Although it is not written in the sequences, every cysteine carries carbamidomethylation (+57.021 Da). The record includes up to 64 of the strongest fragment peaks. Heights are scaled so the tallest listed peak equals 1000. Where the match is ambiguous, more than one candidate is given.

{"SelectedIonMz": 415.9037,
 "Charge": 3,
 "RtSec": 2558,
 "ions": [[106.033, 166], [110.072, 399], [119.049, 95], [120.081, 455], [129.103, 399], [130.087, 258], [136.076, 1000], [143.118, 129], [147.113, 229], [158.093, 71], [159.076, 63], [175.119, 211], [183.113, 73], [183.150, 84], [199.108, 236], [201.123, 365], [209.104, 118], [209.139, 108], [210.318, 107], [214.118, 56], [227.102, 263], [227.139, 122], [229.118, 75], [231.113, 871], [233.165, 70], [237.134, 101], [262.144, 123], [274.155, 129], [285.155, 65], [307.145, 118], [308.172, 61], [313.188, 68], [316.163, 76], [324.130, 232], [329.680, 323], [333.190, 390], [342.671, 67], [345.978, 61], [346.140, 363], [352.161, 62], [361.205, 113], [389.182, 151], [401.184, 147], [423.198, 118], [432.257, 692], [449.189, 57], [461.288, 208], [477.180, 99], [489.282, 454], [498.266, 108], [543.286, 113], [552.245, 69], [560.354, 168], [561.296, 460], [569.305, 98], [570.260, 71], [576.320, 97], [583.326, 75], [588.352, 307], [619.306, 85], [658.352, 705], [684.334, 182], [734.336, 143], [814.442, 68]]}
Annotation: 175.119 = y1 +R; 432.257 = y4 +VAS; 561.296 = y5 +E; 658.352 = y6 +P; 329.680 = y6^2; 333.190 = b3 +KFG; 489.282 = b5 +GV; 588.352 = b6 +V; 814.442 = b8 +PE; 158.093 = y1-17; 543.286 = y5-18; 316.163 = b3-17; 461.288 = a5; 560.354 = a6; 214.118 = internal GGV; 313.188 = internal GGVV; 120.081 = immonium F
Match: KFGGVVPEVASR
P(correct): 99%
PTMs: none; Molecular formula: C56H92N16O16; Monoisotopic mass: 1244.6877 Da; Error: +1.2 ppm; Share of listed intensity explained: 37%; Cleavages seen: 6 of 11; Protein match: tRNA N6-adenosine threonylcarbamoyltransferase (tsaD, Q18CP0); Position in protein: 41-52; Precursor neutral mass: 1244.689 Da; Order taken from the database: K1-G3, G4-V5, V9-S11

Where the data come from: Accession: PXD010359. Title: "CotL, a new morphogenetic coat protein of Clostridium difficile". Derived from Clostridioides difficile 630. Experimental condition: strain: 630; material: spores; extract: total spore proteins, urea 8 M. Digestion protease: trypsin. Run on Q Exactive HF, fragmented with HCD.